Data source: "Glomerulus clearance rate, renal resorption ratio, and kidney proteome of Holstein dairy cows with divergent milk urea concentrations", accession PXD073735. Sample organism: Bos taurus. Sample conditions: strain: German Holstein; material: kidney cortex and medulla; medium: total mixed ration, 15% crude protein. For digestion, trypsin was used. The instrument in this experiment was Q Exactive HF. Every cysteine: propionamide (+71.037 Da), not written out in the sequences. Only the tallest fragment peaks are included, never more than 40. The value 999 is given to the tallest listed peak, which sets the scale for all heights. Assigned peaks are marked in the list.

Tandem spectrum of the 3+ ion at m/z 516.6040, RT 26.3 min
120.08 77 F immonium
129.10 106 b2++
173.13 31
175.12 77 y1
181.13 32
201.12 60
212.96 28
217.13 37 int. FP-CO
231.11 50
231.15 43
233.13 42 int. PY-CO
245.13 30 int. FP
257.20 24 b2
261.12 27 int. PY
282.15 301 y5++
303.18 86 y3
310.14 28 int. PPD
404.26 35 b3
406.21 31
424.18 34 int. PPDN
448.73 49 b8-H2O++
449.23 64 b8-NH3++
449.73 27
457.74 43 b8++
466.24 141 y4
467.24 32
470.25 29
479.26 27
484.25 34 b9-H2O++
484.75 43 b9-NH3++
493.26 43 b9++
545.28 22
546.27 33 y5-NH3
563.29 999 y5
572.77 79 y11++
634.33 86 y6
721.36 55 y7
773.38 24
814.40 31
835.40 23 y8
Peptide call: KKFPPDNSAPYGAR, 99%
PTMs: none
Chemical formula: C70H106N20O20
Precursor mass error: +0.6 ppm
Cleavages seen: 9 of 13
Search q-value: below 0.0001
Observed mass: 1546.790 Da